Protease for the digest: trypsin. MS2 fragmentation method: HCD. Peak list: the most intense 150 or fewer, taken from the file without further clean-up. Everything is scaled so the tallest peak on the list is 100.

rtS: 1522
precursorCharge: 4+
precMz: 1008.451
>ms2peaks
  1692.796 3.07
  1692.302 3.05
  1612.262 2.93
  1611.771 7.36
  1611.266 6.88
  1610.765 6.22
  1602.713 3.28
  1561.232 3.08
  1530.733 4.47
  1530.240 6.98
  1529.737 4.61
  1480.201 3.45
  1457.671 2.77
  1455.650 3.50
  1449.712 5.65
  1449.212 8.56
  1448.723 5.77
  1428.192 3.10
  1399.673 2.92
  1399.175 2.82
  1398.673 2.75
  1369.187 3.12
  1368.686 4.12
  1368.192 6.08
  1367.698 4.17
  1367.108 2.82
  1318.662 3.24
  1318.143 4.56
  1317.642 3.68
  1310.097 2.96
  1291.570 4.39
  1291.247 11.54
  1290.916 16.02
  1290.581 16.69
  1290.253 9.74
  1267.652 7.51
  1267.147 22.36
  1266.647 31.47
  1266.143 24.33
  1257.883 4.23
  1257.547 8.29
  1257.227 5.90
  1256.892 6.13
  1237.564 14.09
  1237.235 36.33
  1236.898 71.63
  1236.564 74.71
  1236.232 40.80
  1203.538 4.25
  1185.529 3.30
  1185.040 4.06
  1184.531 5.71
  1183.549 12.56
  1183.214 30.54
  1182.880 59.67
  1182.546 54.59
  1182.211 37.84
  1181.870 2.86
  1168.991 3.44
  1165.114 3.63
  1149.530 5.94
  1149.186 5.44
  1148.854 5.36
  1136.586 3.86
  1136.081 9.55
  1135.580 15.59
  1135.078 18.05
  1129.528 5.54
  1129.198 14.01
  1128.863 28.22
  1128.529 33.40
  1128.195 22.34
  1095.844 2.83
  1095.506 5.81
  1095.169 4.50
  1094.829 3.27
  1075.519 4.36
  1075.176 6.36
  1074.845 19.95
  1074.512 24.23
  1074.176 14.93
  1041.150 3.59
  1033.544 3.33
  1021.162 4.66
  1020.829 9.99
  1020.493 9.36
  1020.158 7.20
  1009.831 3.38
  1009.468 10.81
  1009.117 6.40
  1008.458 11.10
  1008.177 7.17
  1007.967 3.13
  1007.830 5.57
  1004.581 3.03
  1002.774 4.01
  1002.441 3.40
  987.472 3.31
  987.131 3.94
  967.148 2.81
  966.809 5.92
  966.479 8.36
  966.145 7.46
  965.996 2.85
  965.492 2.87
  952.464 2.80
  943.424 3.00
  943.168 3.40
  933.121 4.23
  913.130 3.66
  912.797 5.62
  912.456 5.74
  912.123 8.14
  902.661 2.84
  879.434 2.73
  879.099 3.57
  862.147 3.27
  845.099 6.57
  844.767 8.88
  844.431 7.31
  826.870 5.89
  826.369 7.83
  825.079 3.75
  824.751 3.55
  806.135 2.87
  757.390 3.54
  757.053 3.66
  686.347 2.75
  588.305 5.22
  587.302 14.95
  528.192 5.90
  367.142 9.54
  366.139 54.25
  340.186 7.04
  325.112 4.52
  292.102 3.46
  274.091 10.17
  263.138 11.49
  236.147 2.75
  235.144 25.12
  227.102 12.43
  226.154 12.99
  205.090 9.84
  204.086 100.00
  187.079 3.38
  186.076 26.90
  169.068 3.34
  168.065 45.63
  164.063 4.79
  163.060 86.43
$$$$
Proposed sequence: VYPELPKPSISSNNSKPVEDK plus an N-glycan near 1703 Da; its composition is open (probable)
Neutral mass: 4029.775 Da
Peak identities:
- 168.065: HexNAc-2H2O oxonium
- 169.068: HexNAc-2H2O oxonium 13C
- 186.076: HexNAc-H2O oxonium
- 187.079: HexNAc-H2O oxonium 13C
- 204.086: HexNAc oxonium
- 205.090: HexNAc oxonium 13C
- 226.154: int. PK
- 227.102: int. PE
- 235.144: a2
- 236.147: a2 13C
- 263.138: b2
- 340.186: int. PEL
- 366.139: HexHexNAc oxonium
- 367.142: HexHexNAc oxonium 13C
- 528.192: Hex2HexNAc oxonium
- 587.302: y5
- 588.305: y5 13C
- 844.431: Y1+++
- 844.767: Y1+++ 13C
- 845.099: Y1+++ 13C2
- 912.123: Y2+++
- 912.456: Y2+++ 13C
- 912.797: Y2+++ 13C2
- 913.130: Y2+++ 13C3
- 966.145: Y3+++
- 966.479: Y3+++ 13C
- 966.809: Y3+++ 13C2
- 967.148: Y3+++ 13C3
- 1020.158: Y4+++
- 1020.493: Y4+++ 13C
- 1020.829: Y4+++ 13C2
- 1021.162: Y4+++ 13C3
- 1033.544: y19++
- 1074.176: Y5+++
- 1074.512: Y5+++ 13C
- 1074.845: Y5+++ 13C2
- 1075.176: Y5+++ 13C3
- 1266.143: Y1++
- 1266.647: Y1++ 13C
- 1267.147: Y1++ 13C2
- 1267.652: Y1++ 13C3
- 1367.698: Y2++
- 1368.192: Y2++ 13C
- 1368.686: Y2++ 13C2
- 1369.187: Y2++ 13C3
- 1448.723: Y3++
- 1529.737: Y4++
- 1530.240: Y4++ 13C
- 1530.733: Y4++ 13C2
- 1610.765: Y5++
- 1611.266: Y5++ 13C
- 1611.771: Y5++ 13C2
- 1612.262: Y5++ 13C3